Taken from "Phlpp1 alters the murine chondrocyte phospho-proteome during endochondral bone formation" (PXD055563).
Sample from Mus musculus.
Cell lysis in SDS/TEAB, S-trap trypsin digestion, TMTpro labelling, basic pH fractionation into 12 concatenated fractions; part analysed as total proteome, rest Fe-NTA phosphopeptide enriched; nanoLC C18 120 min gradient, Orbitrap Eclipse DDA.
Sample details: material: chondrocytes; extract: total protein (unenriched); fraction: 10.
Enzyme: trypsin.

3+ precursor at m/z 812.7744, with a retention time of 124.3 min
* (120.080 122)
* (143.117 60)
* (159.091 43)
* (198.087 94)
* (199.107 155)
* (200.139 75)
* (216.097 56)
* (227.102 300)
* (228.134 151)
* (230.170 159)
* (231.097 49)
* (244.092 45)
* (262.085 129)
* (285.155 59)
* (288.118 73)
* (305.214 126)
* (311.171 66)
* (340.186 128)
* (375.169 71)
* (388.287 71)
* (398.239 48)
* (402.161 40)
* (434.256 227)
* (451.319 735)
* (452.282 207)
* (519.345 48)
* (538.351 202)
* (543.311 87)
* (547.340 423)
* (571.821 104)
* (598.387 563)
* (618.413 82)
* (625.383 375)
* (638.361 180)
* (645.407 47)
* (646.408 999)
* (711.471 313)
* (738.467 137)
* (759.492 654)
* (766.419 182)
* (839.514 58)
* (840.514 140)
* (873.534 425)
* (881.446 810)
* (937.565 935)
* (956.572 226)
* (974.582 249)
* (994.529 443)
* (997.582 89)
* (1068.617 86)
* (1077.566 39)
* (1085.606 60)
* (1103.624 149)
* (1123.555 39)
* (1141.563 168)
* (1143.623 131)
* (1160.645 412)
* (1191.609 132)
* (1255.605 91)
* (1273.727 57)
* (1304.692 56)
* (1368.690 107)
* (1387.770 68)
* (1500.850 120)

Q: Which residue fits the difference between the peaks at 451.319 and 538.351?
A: That is a gap of 87.032, so it matches serine (S) (residue mass 87.032).

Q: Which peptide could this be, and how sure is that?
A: (tmtpro)-FWQDLM(ox)NIAGTTLSSK(tmtpro) - 99%

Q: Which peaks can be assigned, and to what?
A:
120.080: immonium F
159.091: immonium W
305.214: tag ion
375.169: int. LM(ox)N
451.319: y(1)+
452.282: b(1)+
538.351: y(2)+
625.383: y(3)+
638.361: b(2)+
738.467: y(4)+
766.419: b(3)+
839.514: y(5)+
881.446: b(4)+
994.529: b(5)+
997.582: y(7)+
1068.617: y(8)+
1077.566: b(6)-CH4SO+
1123.555: b(6)-H2O+
1141.563: b(6)+
1191.609: b(7)-CH4SO+
1255.605: b(7)+
1304.692: b(8)-CH4SO+
1368.690: b(8)+
Probably co-isolated: (tmtpro)-ELVLNTEGINLPELFK(tmtpro) (3+, m/z 813.15): b(2)+ 547.340, y(2)+ 598.387, b(3)+ 646.408, y(3)+ 711.471, b(4)+ 759.492, y(4)+ 840.514, b(5)+ 873.534, y(5)+ 937.565, b(6)+ 974.582, b(7)+ 1103.624, b(8)+ 1160.645, b(9)+ 1273.727, b(10)+ 1387.770, b(11)+ 1500.850